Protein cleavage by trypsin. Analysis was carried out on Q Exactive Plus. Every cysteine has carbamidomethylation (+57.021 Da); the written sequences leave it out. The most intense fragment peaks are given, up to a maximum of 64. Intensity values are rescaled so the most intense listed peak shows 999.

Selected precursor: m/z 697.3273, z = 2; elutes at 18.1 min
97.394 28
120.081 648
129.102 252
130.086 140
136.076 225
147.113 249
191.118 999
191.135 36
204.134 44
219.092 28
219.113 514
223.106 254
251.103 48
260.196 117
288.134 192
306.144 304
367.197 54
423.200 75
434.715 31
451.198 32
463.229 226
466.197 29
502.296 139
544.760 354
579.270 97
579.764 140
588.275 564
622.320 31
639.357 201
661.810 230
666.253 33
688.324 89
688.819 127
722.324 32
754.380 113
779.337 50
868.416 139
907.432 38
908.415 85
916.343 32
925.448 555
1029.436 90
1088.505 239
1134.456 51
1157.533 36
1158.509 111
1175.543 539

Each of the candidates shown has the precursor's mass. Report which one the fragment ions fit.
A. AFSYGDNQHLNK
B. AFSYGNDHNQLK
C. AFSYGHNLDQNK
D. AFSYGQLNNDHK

The answer is B, AFSYGNDHNQLK.

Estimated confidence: 0.99
Fragment ions:
a2 191.118
imm F 120.081
y10^2 588.275
y8 925.448
y10 1175.543
b2 219.113
y9^2 544.760
b3 306.144
internal SY-CO 223.106
y1-H2O 129.102
y1 147.113
y9 1088.505
y11^2 661.810
y8^2 463.229
imm Y 136.076
y5 639.357
b3-H2O 288.134
y10-NH3^2 579.764
y1-NH3 130.086
y4 502.296
y7 868.416
p-NH3^2 688.819
y2 260.196
y6 754.380
y10-NH3 1158.509
y10-H2O^2 579.270
p-H2O^2 688.324
y8-NH3 908.415
b10 1134.456
internal SY 251.103
y8-H2O 907.432
y10-H2O 1157.533
b4-H2O 451.198
y7^2 434.715